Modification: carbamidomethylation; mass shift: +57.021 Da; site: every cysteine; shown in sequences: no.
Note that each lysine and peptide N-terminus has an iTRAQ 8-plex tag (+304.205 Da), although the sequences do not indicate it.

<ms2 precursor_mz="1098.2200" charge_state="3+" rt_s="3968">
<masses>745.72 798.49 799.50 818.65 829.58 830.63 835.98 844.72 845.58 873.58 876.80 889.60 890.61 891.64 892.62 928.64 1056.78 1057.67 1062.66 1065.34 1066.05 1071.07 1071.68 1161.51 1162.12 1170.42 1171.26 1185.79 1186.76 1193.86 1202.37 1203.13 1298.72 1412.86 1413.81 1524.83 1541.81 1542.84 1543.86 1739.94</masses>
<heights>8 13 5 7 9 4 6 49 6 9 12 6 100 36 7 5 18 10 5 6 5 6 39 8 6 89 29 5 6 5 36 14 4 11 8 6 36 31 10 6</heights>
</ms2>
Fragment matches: y8 (829.58); y9 (928.64); y10 (1056.78); y11 (1185.79); y12 (1298.72); y13 (1412.86); y14 (1541.81); y21^2+ (1202.37); b5 (890.61); b10^2+ (745.72); b12^2+ (876.80); y14-NH3 (1524.83); b5-NH3 (873.58); y8 13C (830.63); b5 13C (891.64); y10 13C (1057.67); y13 13C (1413.81); y14 13C (1542.84)
Likeliest peptide: RVTNDARENEM(+15.99)DENLEQVSGIIGNLR, probability 0.90
Calculated monoisotopic mass: 3291.6420 Da
Error: -1.2 ppm
Matched intensity: 51%
Bond coverage: 9 of 25
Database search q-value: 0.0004
Protein match: Synaptosomal-associated protein 25 (Snap25, P60881)
Protein positions: 136-161

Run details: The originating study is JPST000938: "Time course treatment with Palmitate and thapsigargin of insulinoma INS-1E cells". Biological source: Rattus rattus. The sample: material: INS-1E insulinoma cells; strain: INS-1E. The proteins underwent trypsin digestion. Recorded with CID fragmentation (instrument: LTQ Orbitrap Velos). The fragment scans are low resolution (about ±0.5 m/z).